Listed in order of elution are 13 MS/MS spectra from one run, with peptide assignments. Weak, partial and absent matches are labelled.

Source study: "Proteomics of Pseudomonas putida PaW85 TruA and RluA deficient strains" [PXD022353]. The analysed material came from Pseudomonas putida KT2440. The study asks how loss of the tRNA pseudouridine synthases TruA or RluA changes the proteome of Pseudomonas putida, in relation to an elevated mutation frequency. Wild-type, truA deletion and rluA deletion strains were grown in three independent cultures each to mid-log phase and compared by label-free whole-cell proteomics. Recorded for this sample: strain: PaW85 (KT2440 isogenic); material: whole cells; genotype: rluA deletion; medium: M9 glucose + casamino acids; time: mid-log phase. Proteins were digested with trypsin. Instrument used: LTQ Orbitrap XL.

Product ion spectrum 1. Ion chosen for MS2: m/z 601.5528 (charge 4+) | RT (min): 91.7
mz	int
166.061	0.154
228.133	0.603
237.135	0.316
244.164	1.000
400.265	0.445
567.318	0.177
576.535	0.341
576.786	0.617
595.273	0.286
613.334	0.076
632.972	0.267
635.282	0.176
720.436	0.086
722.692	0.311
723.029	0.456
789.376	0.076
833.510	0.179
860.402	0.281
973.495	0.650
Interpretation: VHC[+57.0215]REEASGKDYHLTLVYPK selected as M+1
ID confidence: probable, 90%
Other possibilities: n/a
Modified residues: carbamidomethylation on C3 | Backbone bonds with an ion: 8 of 19 | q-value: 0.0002 | Order not fixed by the main ion series: C3-D11, Y12-H13, V17-Y18, P19-K20
Interpreted peaks: {"237.135": "b2", "244.164": "y2", "567.318": "y9++", "576.535": "y19++++", "576.786": "y19++++ isotope", "595.273": "b15+++", "632.972": "b16+++", "635.282": "b11++", "720.436": "y6", "722.692": "y18+++", "723.029": "y18+++ isotope", "833.510": "y7"}

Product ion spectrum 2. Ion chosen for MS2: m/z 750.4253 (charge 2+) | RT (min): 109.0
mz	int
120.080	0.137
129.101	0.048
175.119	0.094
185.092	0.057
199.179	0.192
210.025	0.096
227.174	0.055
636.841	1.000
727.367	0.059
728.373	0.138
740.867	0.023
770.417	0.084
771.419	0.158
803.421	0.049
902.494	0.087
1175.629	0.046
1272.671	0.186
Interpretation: ILPSSVVNDAVKEK selected as M+1
ID confidence: probable, 90%
Other possibilities: n/a
Modified residues: none | Backbone bonds with an ion: 4 of 13 | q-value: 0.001 | Order not fixed by the main ion series: S4-V6, N8-K14
Interpreted peaks: {"129.101": "y1-H2O", "185.092": "internal-PS", "199.179": "a2", "227.174": "b2", "636.841": "y12++", "803.421": "y7", "902.494": "y8", "1175.629": "y11", "1272.671": "y12"}

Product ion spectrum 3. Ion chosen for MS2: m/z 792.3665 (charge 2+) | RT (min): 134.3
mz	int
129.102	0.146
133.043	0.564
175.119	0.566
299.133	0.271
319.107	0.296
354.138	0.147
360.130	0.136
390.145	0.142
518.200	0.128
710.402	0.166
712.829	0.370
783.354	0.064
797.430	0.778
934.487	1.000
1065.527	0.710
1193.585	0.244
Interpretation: SAC[+57.0215]AQMHSGFFALR selected as M+1
ID confidence: confident, 99%
Other possibilities: n/a
Modified residues: carbamidomethylation on C3 | Backbone bonds with an ion: 8 of 13 | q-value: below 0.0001 | Order not fixed by the main ion series: S1-A2, G9-L13
Interpreted peaks: {"133.043": "immonium C(cam)", "175.119": "y1", "319.107": "b3", "360.130": "internal-C[+57.0215]AQ", "390.145": "b4", "518.200": "b5", "710.402": "y6", "712.829": "y12++", "783.354": "p-NH3++", "797.430": "y7", "934.487": "y8", "1065.527": "y9", "1193.585": "y10"}

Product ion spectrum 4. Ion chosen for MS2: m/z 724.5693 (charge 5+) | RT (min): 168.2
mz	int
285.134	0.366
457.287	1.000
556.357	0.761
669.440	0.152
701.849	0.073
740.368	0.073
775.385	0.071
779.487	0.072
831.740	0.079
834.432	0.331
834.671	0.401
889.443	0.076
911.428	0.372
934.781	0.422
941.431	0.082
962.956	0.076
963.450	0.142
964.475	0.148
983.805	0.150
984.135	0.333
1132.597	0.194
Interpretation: HFHVYLQPDRESDEGAINVHGITDAFLVGKPR selected as M+1
ID confidence: possible, 55%
Other possibilities: n/a
Interpreted peaks: {"285.134": "b2", "457.287": "y4", "556.357": "y5", "669.440": "y6", "934.781": "b25+++", "941.431": "b16++", "983.805": "b26+++", "984.135": "b26+++ isotope"}

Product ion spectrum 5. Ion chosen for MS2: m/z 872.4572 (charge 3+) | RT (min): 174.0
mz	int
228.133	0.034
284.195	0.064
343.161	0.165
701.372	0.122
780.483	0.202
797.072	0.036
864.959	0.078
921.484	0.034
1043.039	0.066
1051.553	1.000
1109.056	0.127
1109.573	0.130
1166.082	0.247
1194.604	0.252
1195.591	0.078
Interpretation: GLINDPYLDDSFKIQDGLHIGRK selected as M+1
ID confidence: probable, 90%
Other possibilities: n/a
Modified residues: none | Backbone bonds with an ion: 6 of 22 | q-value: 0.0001 | Order not fixed by the main ion series: G1-I3, P6-Y7, D9-D16, G17-K23
Interpreted peaks: {"228.133": "internal-IN", "284.195": "b3", "343.161": "internal-IND", "780.483": "y7", "864.959": "y15++", "921.484": "y16++", "1043.039": "y18-NH3++", "1051.553": "y18++", "1109.056": "y19++", "1166.082": "y20++"}

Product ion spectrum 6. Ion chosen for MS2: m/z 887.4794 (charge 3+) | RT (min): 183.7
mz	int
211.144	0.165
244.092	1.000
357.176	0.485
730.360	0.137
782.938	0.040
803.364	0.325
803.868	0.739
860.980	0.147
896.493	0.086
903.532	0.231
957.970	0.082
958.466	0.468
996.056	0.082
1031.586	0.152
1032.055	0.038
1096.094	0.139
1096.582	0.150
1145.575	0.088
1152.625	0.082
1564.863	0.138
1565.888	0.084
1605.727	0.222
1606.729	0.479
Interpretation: DQIIEAAQAGVN[+0.9840]GYVVKPFTAQVLK
ID confidence: probable, 85%
Other possibilities: n/a
Modified residues: deamidation on N12 | Backbone bonds with an ion: 9 of 24 | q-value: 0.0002 | Order not fixed by the main ion series: D1-Q2, A7-Q8, G10-V11, N12-K17, P18-K25
Interpreted peaks: {"244.092": "b2", "357.176": "b3", "782.938": "y14++", "860.980": "y16++", "896.493": "y17++", "903.532": "y8", "996.056": "y19++", "1031.586": "y20++", "1096.094": "y21++", "1096.582": "b11", "1152.625": "y22++", "1564.863": "y14"}

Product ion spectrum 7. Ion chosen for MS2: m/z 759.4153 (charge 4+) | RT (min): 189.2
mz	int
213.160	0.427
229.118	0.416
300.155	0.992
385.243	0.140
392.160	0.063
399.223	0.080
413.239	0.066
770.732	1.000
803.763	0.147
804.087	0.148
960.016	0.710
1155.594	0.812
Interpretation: LDAIVIVPMYPHTLSGRPIVVDGNSELK selected as M+1
ID confidence: possible, 60%
Other possibilities: n/a
Interpreted peaks: {"213.160": "internal-IV", "229.118": "b2", "300.155": "b3", "385.243": "a4", "392.160": "internal-PMY", "399.223": "internal-DAIV", "413.239": "b4", "770.732": "y21+++", "803.763": "y22+++", "960.016": "y18++", "1155.594": "y21++"}

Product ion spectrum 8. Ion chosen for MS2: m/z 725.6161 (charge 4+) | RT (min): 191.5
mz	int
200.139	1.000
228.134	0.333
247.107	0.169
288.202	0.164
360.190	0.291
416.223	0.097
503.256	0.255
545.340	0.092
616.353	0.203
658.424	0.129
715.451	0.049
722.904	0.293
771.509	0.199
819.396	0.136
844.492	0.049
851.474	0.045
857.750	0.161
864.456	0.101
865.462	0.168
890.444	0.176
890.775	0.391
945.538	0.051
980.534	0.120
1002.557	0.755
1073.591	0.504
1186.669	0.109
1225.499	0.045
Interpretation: NIVDGDHRMEPGMPESFNVLIKEIR selected as M+3
ID confidence: probable, 90%
Other possibilities: n/a
Modified residues: none | Backbone bonds with an ion: 7 of 24 | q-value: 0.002 | Order not fixed by the main ion series: N1-I2, V3-E10, P11-M13, P14-V19, K22-E23, I24-R25
Interpreted peaks: {"200.139": "a2", "228.134": "b2", "288.202": "y2", "545.340": "y4", "658.424": "y5", "722.904": "y12++", "771.509": "y6", "865.462": "y15++", "890.444": "y23+++", "890.775": "y23+++ isotope"}

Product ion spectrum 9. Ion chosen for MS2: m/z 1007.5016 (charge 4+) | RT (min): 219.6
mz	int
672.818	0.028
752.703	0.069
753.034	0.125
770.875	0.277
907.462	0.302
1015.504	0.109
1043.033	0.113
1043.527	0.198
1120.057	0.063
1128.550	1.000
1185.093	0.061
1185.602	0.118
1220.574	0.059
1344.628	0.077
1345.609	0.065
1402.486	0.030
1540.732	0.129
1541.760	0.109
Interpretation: AYTLFATHYFELTVLPESEPLVANVHLNATEHNER selected as M+1
ID confidence: possible, 60%
Other possibilities: n/a
Interpreted peaks: {"672.818": "b11++", "752.703": "y20+++", "753.034": "y20+++ isotope", "770.875": "b13-H2O++", "907.462": "y16++", "1015.504": "y18++", "1128.550": "y20++", "1185.093": "y21++", "1185.602": "y21++ isotope", "1220.574": "y10", "1344.628": "b11", "1540.732": "b13-H2O"}

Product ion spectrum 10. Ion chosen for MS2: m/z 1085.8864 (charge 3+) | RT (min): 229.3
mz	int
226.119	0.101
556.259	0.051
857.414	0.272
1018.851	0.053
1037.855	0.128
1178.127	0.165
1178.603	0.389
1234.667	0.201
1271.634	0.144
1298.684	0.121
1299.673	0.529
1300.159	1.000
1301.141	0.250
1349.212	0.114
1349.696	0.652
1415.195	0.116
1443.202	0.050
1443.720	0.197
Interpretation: AAGPAGMVGGQAIDLGSVGLKLDQQALEFM[+15.9949]HR selected as M+2
ID confidence: possible, 60%
Other possibilities: n/a
Interpreted peaks: {"226.119": "internal-AGP", "556.259": "b7", "1018.851": "y29+++", "1037.855": "y30+++", "1271.634": "y23++", "1300.159": "y24++", "1349.696": "y25++", "1415.195": "y26++", "1443.720": "y27++"}

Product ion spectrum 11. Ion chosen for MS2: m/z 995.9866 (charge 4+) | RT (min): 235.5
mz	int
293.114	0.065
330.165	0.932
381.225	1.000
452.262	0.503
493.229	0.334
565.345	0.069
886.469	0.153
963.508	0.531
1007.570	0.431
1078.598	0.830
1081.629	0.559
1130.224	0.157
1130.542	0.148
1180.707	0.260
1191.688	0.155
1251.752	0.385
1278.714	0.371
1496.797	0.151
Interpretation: SLEYVDQESTLITERFESLC[+57.0215]DNASIASQQVLAPHK selected as M+2
ID confidence: possible, 50%
Other possibilities: SLEYVDQESTLITERFESLC[+57.0215]DN[+0.9840]ASIASQQVLAPHK selected as M+1 - unlikely, 30%; SLEYVDQ[+0.9840]ESTLITERFESLC[+57.0215]DNASIASQQVLAPHK selected as M+1 - unlikely, 10%
Interpreted peaks (top candidate): {"293.114": "internal-EY", "330.165": "b3", "381.225": "y3", "452.262": "y4", "493.229": "b4", "565.345": "y5", "1007.570": "y9", "1078.598": "y10", "1191.688": "y11", "1278.714": "y12"}

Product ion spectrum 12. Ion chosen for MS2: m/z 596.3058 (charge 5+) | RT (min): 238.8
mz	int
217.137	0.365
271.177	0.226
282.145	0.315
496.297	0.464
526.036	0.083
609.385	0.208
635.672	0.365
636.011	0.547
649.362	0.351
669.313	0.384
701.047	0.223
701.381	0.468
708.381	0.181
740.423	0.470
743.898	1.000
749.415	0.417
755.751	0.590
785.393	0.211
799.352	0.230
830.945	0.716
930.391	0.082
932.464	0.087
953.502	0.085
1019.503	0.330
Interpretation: EVAAEFDNPVMLYSIGKDSAVMLHLAR selected as M+1
ID confidence: probable, 90%
Other possibilities: n/a
Modified residues: none | Backbone bonds with an ion: 8 of 26 | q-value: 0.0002 | Order not fixed by the main ion series: E1-N8, P9-V10, M11-L12, S14-I15, G16-V21, H24-R27
Interpreted peaks: {"282.145": "b3-H2O", "496.297": "y4", "609.385": "y5", "635.672": "y17+++", "636.011": "y17+++ isotope", "649.362": "y12++", "701.047": "y19+++", "701.381": "y19+++ isotope", "740.423": "y6", "749.415": "y14++", "830.945": "y15++"}

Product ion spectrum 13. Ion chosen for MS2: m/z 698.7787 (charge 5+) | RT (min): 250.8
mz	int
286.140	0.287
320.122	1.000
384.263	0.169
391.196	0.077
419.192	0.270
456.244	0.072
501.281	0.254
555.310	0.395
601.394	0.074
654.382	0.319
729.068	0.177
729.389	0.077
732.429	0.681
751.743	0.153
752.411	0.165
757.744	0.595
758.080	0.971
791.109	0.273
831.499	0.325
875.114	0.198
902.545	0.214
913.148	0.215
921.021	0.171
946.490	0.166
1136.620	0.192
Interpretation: VVGIDAVVLSTQHNPEVSQKDLQEAVMELIVK selected as M+1
ID confidence: possible, 55%
Other possibilities: n/a
Interpreted peaks: {"286.140": "internal-GID", "555.310": "b6", "601.394": "y5", "654.382": "b7", "732.429": "y6", "831.499": "y7", "875.114": "y23+++", "902.545": "y8"}